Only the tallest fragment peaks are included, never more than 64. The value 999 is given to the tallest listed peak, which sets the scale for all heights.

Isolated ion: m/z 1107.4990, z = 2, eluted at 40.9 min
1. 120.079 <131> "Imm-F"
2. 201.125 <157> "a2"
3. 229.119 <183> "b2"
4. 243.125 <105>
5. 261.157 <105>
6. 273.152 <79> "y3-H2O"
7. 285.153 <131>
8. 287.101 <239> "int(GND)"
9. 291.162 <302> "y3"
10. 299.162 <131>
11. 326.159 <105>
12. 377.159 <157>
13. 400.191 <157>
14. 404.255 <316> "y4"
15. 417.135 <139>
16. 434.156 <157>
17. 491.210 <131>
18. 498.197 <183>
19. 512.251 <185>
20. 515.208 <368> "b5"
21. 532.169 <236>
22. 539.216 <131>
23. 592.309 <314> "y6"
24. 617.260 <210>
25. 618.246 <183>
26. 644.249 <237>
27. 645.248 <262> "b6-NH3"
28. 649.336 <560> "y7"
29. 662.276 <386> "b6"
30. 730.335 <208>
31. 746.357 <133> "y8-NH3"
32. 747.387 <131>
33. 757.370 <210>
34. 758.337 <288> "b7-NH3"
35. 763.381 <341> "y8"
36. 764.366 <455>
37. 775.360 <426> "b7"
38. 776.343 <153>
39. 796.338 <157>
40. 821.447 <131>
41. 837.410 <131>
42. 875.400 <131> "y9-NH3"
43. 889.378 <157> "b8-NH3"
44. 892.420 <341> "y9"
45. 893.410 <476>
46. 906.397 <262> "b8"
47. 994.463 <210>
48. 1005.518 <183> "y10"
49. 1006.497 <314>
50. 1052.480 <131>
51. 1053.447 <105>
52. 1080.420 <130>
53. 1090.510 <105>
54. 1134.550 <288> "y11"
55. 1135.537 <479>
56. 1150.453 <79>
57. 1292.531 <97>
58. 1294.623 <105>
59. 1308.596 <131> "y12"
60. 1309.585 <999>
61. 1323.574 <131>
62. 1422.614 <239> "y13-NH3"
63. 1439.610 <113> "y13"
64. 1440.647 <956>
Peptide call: DIGNDFLMC[Propionamide]EIENGGMLGSK - confident
Modifications: propionamide on C9
Formula: C92H148N24O33S3
Monoisotopic mass: 2212.9803 Da
Mass error: +1.4 ppm
Bonds covered: 13 of 19
Neutral mass: 2212.983 Da

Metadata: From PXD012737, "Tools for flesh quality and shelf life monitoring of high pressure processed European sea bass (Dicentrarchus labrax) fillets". organism=Dicentrarchus labrax. Experimental condition: run type: pooled QC. Protease used: trypsin. MS instrument: TripleTOF 5600.